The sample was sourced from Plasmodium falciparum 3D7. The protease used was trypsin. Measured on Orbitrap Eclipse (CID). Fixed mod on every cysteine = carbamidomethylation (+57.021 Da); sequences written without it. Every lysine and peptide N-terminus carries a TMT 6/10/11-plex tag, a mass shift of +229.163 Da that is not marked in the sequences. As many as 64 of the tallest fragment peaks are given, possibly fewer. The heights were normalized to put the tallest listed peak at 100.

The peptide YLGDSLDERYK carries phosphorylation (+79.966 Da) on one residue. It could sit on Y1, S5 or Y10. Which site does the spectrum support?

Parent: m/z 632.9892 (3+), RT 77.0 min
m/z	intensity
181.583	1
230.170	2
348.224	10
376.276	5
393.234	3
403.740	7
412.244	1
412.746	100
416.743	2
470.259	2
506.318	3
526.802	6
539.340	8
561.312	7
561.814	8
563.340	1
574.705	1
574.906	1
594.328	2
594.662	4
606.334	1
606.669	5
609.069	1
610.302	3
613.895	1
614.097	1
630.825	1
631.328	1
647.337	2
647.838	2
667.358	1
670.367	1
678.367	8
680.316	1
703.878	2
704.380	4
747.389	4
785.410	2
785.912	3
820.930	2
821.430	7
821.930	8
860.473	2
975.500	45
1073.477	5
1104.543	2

Site assignment: S5 (YLGDS(+79.97)LDERYK). Looking at b1 at 393.234, y7 2+ at 610.302 and b4 at 678.367, the match is with S5, not with Y1. The modification must be on S5, not on Y10, to fit y3 2+ at 348.224, y4 2+ at 412.746 and y2 at 539.340.

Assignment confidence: confident
Explained peaks:
m/z 376.28: y1
m/z 539.34: y2
m/z 348.22: y3 2+
m/z 412.75: y4 2+
m/z 470.26: y5 2+
m/z 526.80: y6 2+
m/z 610.30: y7 2+
m/z 393.23: b1
m/z 506.32: b2
m/z 563.34: b3
m/z 678.37: b4
m/z 1073.48: b7
m/z 403.74: y4-H2O 2+
m/z 561.31: y7-H3PO4 2+
m/z 647.34: y9-H3PO4 2+
m/z 703.88: y10-H3PO4 2+
m/z 747.39: b5-H3PO4
m/z 860.47: b6-H3PO4
m/z 975.50: b7-H3PO4
m/z 1104.54: b8-H3PO4
m/z 630.83: b9-H3PO4 2+
m/z 230.17: whole tag
m/z 561.81: y7-H3PO4 2+ iso1
m/z 631.33: b9-H3PO4 2+ iso1
m/z 647.84: y9-H3PO4 2+ iso1
m/z 704.38: y10-H3PO4 2+ iso1